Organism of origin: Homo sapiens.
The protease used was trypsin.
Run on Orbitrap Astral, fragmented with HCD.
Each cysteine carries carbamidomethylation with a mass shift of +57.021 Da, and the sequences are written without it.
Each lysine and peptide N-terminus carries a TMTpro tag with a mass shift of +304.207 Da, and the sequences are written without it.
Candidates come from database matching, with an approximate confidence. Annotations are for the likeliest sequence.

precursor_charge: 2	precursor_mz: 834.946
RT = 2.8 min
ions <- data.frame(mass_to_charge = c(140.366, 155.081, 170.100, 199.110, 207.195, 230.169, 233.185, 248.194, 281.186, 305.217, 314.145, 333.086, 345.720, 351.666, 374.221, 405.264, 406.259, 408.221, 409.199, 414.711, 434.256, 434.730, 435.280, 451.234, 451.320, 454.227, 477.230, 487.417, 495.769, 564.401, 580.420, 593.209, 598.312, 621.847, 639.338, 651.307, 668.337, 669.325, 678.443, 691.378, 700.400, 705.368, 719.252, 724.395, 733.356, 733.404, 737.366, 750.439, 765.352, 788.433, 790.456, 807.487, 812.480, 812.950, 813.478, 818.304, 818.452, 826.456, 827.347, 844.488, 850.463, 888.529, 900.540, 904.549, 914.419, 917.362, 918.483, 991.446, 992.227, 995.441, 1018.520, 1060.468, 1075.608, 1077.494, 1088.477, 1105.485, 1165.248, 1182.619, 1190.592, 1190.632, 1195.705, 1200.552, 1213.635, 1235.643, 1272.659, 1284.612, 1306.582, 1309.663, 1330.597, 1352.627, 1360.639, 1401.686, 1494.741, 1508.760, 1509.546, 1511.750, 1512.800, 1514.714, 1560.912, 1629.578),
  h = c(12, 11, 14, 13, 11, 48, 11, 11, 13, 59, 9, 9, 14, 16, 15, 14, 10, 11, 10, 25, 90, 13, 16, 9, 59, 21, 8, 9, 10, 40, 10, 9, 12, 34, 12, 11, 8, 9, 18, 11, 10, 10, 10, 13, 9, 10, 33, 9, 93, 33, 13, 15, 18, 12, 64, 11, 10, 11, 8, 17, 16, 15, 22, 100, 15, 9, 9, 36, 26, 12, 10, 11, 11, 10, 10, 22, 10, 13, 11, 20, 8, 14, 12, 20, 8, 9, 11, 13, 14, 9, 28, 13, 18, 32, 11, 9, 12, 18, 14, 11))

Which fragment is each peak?
* 451.320 = y1 +K
* 564.401 = y2 +L
* 678.443 = y3 +N
* 807.487 = y4 +E
* 904.549 = y5 +P
* 1075.608 = y7 +GN
* 1235.643 = y8 +C
* 434.256 = b1 +E
* 651.307 = b3 +CG
* 765.352 = b4 +N
* 991.446 = b6 +PE
* 1105.485 = b7 +N
* 790.456 = y4-NH3
* 1088.477 = b7-NH3
* 1200.552 = b8-H2O
* 406.259 = a1
* 1077.494 = a7
* 454.227 = PENL internal

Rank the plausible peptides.
ECGNPENLK
Estimated confidence: 99%
Competing matches: nothing close